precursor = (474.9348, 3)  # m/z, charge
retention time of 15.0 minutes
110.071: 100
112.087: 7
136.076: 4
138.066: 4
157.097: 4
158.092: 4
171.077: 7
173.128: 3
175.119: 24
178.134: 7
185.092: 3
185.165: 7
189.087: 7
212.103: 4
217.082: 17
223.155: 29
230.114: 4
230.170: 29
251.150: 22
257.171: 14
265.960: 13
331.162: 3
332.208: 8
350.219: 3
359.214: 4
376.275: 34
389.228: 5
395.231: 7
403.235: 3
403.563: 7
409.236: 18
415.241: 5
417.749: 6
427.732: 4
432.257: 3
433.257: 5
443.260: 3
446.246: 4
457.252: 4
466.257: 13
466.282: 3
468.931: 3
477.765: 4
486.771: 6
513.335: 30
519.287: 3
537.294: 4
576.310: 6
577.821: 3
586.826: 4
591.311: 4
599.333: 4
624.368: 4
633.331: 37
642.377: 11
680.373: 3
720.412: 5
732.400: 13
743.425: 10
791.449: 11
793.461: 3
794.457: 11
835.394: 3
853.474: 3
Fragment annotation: 376.28 -> y1, 513.34 -> y2, 257.17 -> y2++, 642.38 -> y3, 743.43 -> y4, 486.77 -> y6++, 537.29 -> y7++, 586.83 -> y8++, 251.15 -> b2, 350.22 -> b3, 680.37 -> b6, 624.37 -> y3-H2O, 853.47 -> y5-H2O, 427.73 -> y5-NH3++, 477.77 -> y6-H2O++, 577.82 -> y8-H2O++, 332.21 -> b3-H2O, 433.26 -> b4-H2O, 223.16 -> a2, 468.93 -> prec-H2O+++, 212.10 -> int TQ-H2O, 230.11 -> int TQ, 331.16 -> int TTQ, 110.07 -> immonium H, 230.17 -> intact tag
Ranking: {"HLVTTQTEHK(+229.16)": "confident"}
Chemical formula: C59[13C]4H104N17[15N]O19; Precursor error: -0.3 ppm; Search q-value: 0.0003; Protein match: Cysteine desulfurase (Nfs1, Q9Z1J3); Residues: 150-159; Species: Mus musculus; Observed mass: 1421.783 Da; Residues whose order the peaks leave open: H1-L2, T5-Q6

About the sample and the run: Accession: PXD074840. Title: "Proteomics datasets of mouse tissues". Source species: Mus musculus. Sample details: strain: C57BL/6N; sex: male and female mixed in TMT set. Enzyme used for proteolysis: trypsin. Note that the data were acquired on Orbitrap Exploris 240 with HCD fragmentation.